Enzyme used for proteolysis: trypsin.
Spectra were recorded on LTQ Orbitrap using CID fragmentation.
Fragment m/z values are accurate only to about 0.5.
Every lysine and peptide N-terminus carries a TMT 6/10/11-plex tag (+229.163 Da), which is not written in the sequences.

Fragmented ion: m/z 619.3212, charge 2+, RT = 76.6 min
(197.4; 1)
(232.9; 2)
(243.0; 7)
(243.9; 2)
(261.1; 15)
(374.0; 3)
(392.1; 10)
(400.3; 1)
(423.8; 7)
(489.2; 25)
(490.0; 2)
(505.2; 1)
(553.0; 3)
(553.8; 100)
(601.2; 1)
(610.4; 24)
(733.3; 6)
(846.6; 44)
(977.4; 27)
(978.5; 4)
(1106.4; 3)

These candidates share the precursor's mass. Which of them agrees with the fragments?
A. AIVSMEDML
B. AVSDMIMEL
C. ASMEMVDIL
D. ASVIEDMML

B, that is, AVSDMIMEL.

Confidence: secure, 99%
Peak assignments:
| m/z | ion |
|---|---|
| 243.0 | y2-H2O+ |
| 261.1 | y2+ |
| 374.0 | y3-H2O+ |
| 392.1 | y3+ |
| 505.2 | y4+ |
| 610.4 | parent-H2O++ |
| 846.6 | b6+ |
| 977.4 | b7+ |
| 978.5 | b7+ isotope |
| 1106.4 | b8+ |